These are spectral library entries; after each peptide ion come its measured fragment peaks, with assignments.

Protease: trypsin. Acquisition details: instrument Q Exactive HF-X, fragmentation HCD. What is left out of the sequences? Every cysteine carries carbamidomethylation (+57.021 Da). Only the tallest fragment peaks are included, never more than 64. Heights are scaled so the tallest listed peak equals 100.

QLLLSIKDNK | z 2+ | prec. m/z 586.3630
(101.073,24) a1
(120.083,7)
(129.068,7)
(129.104,24) y1-H2O
(147.115,11) y1
(175.121,18)
(196.147,8)
(197.131,10)
(199.111,15)
(200.142,10)
(214.158,22) a2
(224.142,9) b2-H2O
(226.121,6)
(227.106,30)
(240.101,11)
(242.152,16) b2
(244.133,10) y2-NH3
(246.158,13)
(246.185,6)
(257.128,6)
(261.159,19) y2
(317.221,6)
(326.249,7)
(337.227,6) b3-H2O
(338.212,6) b3-NH3
(341.223,14)
(355.166,22)
(355.238,10) b3
(356.697,10)
(359.245,21)
(365.703,11)
(376.188,8) y3
(377.719,10)
(419.211,9)
(433.237,6)
(441.749,17)
(458.314,41)
(504.288,12) y4
(532.296,13)
(546.284,7)
(555.289,7)
(563.804,8)
(573.344,59)
(577.360,23) parent-H2O²⁺
(577.854,20) parent-NH3²⁺
(589.318,25)
(605.350,16)
(615.333,29)
(617.373,5) y5
(633.344,100)
(644.382,77)
(704.403,23) y6
(755.416,13)
(772.441,44)
(817.490,15) y7
(818.480,6)
(831.446,15)
(859.442,51)
(883.475,18)
(900.503,17)
(930.575,18) y8
(931.567,9)
(987.501,18)
(994.512,6)
Assignment confidence: 99%